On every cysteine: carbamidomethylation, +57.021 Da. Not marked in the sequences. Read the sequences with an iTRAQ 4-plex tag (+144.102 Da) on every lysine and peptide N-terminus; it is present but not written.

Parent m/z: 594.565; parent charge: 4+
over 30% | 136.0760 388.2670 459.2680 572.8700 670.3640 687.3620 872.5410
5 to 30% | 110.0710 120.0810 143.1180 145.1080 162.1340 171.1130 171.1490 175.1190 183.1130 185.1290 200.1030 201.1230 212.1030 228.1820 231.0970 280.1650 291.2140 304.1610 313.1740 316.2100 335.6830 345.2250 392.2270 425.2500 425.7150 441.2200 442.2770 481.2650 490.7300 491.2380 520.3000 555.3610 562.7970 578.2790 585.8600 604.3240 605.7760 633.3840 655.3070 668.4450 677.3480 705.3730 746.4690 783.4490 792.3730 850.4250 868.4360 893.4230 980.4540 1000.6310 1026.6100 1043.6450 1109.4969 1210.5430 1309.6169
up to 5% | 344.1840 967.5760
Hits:
1. SLNPNLLAVVTESTDVHHER: firm, 99%
Intensity explained: 33% | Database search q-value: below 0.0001 | Taxon: Mus musculus | Observed mass: 2374.231 Da | Order not fixed by the main ion series: S1-L2, P4-N5, L7-A8
Peak identities: immonium H at 110.07 | cleaved tag at 145.11 | y1 at 175.12 | y2 at 304.16 | b2 at 345.23 | y3 at 441.22 | b3 at 459.27 | y8^2 at 490.73 | y4 at 578.28 | y10^2 at 605.78 | y11^2 at 655.31 | b5 at 670.36 | y5 at 677.35 | b6 at 783.45 | y6 at 792.37 | y7 at 893.42 | b8 at 967.58 | y8 at 980.45 | y9 at 1109.50 | y10 at 1210.54 | y11 at 1309.62

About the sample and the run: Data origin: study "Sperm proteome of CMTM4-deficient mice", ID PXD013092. In terms of species, the sample is from Mus musculus. Sample details: material: sperm; itraq mix: Cmtm4 knockout and wild type. The proteins were cleaved with trypsin. MS instrument: Q Exactive.